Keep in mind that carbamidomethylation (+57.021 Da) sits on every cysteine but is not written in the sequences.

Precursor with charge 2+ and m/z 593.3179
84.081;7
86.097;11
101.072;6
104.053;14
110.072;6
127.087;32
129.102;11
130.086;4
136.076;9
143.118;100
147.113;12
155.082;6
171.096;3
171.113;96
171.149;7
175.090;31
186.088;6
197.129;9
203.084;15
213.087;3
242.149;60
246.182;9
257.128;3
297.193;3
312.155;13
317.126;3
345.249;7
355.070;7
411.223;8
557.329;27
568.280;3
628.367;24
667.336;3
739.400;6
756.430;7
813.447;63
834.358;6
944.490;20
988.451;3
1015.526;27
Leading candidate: AVAMGQAPDVVK
Confidence in the match: secure
Also possible: none close
Monoisotopic mass: 1184.6223 Da
Bonds covered: 9 of 11
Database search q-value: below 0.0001
Stretches of unproven order: A1-V2, P8-D9
Ion assignments: immonium K-NH3 (84.081), immonium Q (101.072), immonium M (104.053), y1-H2O (129.102), y1-NH3 (130.086), a2 (143.118), y1 (147.113), b2 (171.113), internal AM-CO (175.090), internal GQ (186.088), internal AM (203.084), internal PD (213.087), b3 (242.149), y2 (246.182), internal PDV (312.155), internal MGQ (317.126), y3 (345.249), internal PDVV (411.223), y5 (557.329), y6 (628.367), y7-NH3 (739.400), y7 (756.430), y8 (813.447), y9 (944.490), y10 (1015.526)

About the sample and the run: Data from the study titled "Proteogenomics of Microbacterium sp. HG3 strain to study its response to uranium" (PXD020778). The sample derives from Microbacterium sp. Sample details: strain: HG3. The digestion used trypsin. These spectra were measured on Q Exactive HF.